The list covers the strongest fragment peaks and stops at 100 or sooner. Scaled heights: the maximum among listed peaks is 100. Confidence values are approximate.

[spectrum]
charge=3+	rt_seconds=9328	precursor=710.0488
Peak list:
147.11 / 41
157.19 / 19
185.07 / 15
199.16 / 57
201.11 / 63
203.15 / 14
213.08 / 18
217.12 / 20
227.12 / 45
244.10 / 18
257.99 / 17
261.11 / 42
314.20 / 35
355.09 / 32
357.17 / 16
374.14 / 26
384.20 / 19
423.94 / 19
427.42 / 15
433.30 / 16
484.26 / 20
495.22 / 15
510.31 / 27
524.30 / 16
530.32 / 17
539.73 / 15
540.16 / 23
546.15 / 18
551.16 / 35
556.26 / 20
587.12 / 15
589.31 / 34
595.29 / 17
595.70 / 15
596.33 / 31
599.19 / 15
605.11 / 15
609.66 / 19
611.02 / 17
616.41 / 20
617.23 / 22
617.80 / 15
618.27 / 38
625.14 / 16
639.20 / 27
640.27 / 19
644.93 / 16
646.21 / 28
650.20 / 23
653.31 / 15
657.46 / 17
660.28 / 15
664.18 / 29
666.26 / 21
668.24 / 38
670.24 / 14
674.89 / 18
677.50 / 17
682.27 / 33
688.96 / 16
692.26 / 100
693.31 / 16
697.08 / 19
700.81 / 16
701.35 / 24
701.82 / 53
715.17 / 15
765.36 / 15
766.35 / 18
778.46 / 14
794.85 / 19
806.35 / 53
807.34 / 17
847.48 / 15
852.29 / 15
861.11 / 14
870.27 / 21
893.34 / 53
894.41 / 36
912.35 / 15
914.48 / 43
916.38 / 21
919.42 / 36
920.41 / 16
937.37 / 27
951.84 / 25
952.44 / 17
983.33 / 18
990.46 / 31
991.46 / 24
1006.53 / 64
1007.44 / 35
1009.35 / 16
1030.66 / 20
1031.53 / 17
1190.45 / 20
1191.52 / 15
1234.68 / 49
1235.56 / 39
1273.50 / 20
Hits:
  ILPDTPQEPFALW[Trp->Kynurenin]EILNK, probability 0.90
PTMs: oxidation to kynurenine on W13 | Theoretical neutral mass: 2127.1252 Da | Share of listed intensity explained: 26% | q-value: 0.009 | From protein: Collagen alpha-1(XIV) chain (Col14a1, Q80X19) | Residues: 1295-1312 | Residues the ladder does not order: P3-T5, P6-Q7, P9-F10, E14-I15
Interpreted peaks: 147.11 y1, 199.16 a2, 227.12 b2, 244.10 y2-NH3 or y4++, 261.11 y2, 357.17 y3-NH3, 374.14 y3, 596.33 b11-H2O++, 616.41 y5, 618.27 y10++, 682.27 y11++, 765.36 b7, 794.85 y13++, 806.35 y6, 807.34 y6 iso1, 919.42 y7, 920.41 y7 iso1, 990.46 y8, 1234.68 y10, 1235.56 y10 iso1

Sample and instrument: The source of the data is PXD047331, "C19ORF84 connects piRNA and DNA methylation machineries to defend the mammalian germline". Source organism: Mus musculus. The protein sample was treated with trypsin for digestion. Fragmentation: HCD; instrument: Orbitrap Fusion Lumos. Low-resolution MS/MS; allow 0.5 m/z on fragment masses.